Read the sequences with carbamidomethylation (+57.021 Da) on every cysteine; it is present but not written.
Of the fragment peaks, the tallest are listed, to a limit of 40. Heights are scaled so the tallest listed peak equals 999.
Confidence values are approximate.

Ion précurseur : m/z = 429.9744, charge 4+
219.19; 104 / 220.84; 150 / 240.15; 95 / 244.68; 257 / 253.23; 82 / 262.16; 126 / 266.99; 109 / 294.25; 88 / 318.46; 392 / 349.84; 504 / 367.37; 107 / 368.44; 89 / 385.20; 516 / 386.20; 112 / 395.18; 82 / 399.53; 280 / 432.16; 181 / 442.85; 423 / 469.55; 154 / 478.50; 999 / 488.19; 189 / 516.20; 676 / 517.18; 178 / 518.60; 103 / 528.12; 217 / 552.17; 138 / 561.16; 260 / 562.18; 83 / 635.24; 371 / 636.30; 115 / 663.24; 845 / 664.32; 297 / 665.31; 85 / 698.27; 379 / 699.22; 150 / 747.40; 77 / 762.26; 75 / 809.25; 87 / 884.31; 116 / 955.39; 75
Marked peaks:
* 478.50 = y9(2+)
* 663.24 = b5
* 516.20 = b4
* 385.20 = b3
* 349.84 = y6(2+)
* 442.85 = y8(2+)
* 698.27 = y6
* 664.32 = b5 M+1
* 399.53 = y7(2+)
* 561.16 = y5
* 528.12 = y10(2+)
* 488.19 = a4
* 432.16 = y4
* 517.18 = b4 M+1
* 699.22 = y6 M+1
* 262.16 = y2
* 884.31 = y8
* 386.20 = b3 M+1
* 562.18 = y5 M+1
* 955.39 = y9
* 762.26 = b6
Best hit: IRDMFVASVHEGLDK (99%)
PTMs: none; Molecular formula: C75H121N21O23S; Mass error: +1.2 ppm; Explained intensity: 71%; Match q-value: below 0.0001; Protein: Protein LiaH (liaH, O32201); Position in protein: 6-20; Organism: Bacillus subtilis

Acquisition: The sample derives from Bacillus subtilis subsp. subtilis NCIB 3610 = ATCC 6051 = DSM 10. Conditions of this sample: strain: NCIB 3610; material: pellicle biofilm cells; time: 32 h. Peptides were generated by digestion with trypsin. How were the ions fragmented? By HCD. Fragment m/z values are accurate only to about 0.5.